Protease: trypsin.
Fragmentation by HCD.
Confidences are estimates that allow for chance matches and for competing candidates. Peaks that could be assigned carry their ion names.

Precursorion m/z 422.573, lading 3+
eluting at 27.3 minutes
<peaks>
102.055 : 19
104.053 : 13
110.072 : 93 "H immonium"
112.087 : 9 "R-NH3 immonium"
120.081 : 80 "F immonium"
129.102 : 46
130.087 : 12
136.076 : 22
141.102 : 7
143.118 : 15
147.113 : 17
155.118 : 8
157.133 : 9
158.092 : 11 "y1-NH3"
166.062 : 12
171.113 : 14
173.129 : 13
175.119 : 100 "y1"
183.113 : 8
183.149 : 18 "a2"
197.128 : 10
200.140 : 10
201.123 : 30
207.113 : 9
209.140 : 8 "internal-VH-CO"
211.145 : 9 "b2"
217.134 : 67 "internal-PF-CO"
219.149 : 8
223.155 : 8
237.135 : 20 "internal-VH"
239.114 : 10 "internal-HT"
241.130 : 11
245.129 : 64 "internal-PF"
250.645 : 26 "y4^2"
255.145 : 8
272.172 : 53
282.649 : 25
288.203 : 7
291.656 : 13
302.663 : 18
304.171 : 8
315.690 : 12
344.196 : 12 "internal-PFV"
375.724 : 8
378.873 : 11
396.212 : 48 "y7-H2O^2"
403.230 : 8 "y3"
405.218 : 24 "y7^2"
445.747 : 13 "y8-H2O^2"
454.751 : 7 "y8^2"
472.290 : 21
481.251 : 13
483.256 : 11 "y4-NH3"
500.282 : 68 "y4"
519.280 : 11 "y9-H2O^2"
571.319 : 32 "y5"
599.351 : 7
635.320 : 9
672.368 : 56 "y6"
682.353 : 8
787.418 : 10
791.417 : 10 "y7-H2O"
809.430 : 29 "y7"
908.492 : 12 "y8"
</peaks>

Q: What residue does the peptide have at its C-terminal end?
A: Arginine, i.e. R.

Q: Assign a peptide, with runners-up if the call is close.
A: {"IPFVHTAPIDR": "very high, 99%"}